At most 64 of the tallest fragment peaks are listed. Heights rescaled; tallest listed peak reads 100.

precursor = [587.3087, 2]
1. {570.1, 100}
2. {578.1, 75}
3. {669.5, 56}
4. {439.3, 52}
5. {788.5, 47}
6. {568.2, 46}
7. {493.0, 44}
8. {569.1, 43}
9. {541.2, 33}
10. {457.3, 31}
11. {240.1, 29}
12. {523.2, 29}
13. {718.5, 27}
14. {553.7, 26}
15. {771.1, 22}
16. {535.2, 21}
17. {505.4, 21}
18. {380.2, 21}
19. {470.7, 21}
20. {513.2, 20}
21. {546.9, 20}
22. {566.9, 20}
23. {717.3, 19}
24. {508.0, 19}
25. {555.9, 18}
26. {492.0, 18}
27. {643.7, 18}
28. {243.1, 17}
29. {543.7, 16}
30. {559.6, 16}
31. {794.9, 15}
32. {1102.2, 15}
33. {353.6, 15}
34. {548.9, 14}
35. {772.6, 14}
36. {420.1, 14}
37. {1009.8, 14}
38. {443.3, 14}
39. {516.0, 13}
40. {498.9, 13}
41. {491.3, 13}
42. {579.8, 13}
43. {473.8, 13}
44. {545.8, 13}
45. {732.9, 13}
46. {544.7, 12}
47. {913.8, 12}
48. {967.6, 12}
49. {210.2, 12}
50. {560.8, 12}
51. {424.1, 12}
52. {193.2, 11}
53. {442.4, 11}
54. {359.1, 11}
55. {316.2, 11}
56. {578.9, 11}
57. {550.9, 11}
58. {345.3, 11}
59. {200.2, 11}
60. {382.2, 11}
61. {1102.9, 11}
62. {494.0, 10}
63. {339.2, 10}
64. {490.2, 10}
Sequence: AGEKAPDTKEK, probability 0.95
Modifications: none | Monoisotopic mass: 1172.6037 Da | Precursor mass error: -0.7 ppm | Bonds covered: 3 of 10 | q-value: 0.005 | Protein match: Large ribosomal subunit protein eL6 (Rpl6, P47911) | Location: 2-12 | Observed mass: 1172.603 Da
Assignments: b3-H2O at 240.1 | b5-H2O at 439.3 | b5 at 457.3 | y4 at 505.4 | precursor-H2O²⁺ at 578.1 | b7 at 669.5 | y6 at 717.3 | y7 at 788.5

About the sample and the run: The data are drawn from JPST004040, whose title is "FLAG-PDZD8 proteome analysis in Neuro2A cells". Source organism: Mus musculus. Conditions of this sample: strain: Neuro2A; material: cells; extract: anti-FLAG immunoprecipitate, SDS-PAGE gel. Digestion protease: trypsin. Tandem mass spectra were obtained on LTQ Orbitrap. Fragments were measured at unit resolution, so match them within 0.5 m/z.